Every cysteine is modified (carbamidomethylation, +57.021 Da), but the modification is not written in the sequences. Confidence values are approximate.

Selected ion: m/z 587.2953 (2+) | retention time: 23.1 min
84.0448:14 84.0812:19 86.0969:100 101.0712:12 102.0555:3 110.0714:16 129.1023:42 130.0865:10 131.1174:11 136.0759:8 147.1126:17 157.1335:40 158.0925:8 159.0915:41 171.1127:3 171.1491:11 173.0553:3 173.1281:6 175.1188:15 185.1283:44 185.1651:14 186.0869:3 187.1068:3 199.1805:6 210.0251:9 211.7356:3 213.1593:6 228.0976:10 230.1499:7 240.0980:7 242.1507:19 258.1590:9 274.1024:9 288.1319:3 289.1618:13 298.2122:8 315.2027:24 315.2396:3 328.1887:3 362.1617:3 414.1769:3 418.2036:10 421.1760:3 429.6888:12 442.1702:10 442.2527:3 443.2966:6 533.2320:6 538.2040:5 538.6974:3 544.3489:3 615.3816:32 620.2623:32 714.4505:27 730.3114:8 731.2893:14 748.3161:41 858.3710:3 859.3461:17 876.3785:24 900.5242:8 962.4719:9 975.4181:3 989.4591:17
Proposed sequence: ALLQQSDENR
How sure: 0.99
Other contenders: none found
Molecular formula: C47H80N16O19 | Intensity explained: 52% | Bond coverage: 8 of 9 | Neutral mass: 1172.576 Da
Fragment annotation:
y1: 175.1188
y2: 289.1618
y3: 418.2036
y4: 533.2320
y5: 620.2623
y6: 748.3161
y7: 876.3785
y8: 989.4591
b2: 185.1283
b3: 298.2122
y1-NH3: 158.0925
y6-H2O: 730.3114
y6-NH3: 731.2893
y7-H2O: 858.3710
y7-NH3: 859.3461
y7-H2O++: 429.6888
a2: 157.1335
int(LQ): 242.1507
E-H2O immonium: 84.0448
L/I immonium: 86.0969
Q immonium: 101.0712
E immonium: 102.0555

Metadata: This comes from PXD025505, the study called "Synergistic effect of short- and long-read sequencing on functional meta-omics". Sample conditions: organism: human gut metagenome; material: feces; clinical group: healthy; extract: protein fraction from sequential DNA/RNA/protein extraction, in-gel tryptic digest. The proteins had been digested by trypsin. MS used: Q Exactive HF.